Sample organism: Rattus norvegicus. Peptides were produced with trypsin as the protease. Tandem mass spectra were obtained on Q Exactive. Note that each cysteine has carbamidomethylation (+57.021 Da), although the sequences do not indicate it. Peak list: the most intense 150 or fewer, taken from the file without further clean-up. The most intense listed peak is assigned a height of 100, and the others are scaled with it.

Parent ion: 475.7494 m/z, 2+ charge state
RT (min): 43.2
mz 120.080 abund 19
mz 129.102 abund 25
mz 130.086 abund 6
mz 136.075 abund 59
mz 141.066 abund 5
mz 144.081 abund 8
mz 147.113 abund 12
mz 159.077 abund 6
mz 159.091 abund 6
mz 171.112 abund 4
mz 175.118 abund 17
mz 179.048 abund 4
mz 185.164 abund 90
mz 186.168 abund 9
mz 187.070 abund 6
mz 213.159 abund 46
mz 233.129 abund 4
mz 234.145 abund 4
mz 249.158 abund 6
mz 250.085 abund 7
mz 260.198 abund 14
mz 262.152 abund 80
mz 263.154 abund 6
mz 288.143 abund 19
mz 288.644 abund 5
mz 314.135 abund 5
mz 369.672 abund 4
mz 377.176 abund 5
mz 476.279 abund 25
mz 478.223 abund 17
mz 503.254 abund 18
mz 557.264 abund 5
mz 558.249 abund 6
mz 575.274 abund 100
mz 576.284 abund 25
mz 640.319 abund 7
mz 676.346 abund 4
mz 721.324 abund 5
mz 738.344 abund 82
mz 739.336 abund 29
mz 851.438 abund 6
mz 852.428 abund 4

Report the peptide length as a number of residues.
Its length is 8 residues.

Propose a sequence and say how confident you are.
* VIYPTDSR (99%)

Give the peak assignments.
175.118: y1+; 262.152: y2+; 377.176: y3+; 478.223: y4+; 575.274: y5+; 288.143: y5++; 738.344: y6+; 369.672: y6++; 213.159: b2+; 557.264: y5-H2O+; 558.249: y5-NH3+; 185.164: a2+; 314.135: internal PTD; 136.075: imm Y; 186.168: a2+ iso1; 263.154: y2+ iso1; 288.644: y5++ iso1

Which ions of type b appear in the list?
b2.